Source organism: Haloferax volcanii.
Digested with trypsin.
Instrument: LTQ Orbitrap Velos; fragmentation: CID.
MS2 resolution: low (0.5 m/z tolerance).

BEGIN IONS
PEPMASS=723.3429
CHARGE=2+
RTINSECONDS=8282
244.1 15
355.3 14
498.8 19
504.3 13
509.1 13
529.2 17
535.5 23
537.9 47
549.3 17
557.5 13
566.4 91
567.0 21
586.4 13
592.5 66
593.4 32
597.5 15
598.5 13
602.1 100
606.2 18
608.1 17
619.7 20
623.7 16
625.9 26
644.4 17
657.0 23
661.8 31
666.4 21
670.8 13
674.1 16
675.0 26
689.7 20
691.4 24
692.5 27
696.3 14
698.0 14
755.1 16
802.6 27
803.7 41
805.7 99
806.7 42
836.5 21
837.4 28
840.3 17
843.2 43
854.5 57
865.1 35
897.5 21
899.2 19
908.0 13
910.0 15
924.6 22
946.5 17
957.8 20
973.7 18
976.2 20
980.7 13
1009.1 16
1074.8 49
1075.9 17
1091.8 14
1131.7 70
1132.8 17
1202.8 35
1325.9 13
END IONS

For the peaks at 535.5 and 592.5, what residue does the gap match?
The gap amounts to 57.0; the matching residue is glycine (G) at residue mass 57.0.

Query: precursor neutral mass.
1444.671 Da, calculated as (m/z − 1.00728) × 2.

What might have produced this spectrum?
1) DQAGPGDNVGFNVR: 99%

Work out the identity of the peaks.
244.1 → b2
355.3 → b4-NH3
535.5 → y4
537.9 → y10^2
566.4 → y11^2
592.5 → y5
593.4 → y5 isotope
602.1 → y12^2
691.4 → y6
805.7 → y7
806.7 → y7 isotope
836.5 → b9-H2O
854.5 → b9
1074.8 → y10
1075.9 → y10 isotope
1131.7 → y11
1132.8 → y11 isotope
1202.8 → y12

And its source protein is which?
Elongation factor 1-alpha (tuf, A0A6C0USX6), residues 278 to 291 (not unique: other genes encoding it, 1).

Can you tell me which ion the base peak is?
The peak at m/z 602.1 is assigned to y12^2, which represents the last 12 residues (AGPGDNVGFNVR), charge 2+.

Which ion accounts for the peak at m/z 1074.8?
m/z 1074.8 is assigned as y10, that is, the last 10 residues (PGDNVGFNVR), charge 1+.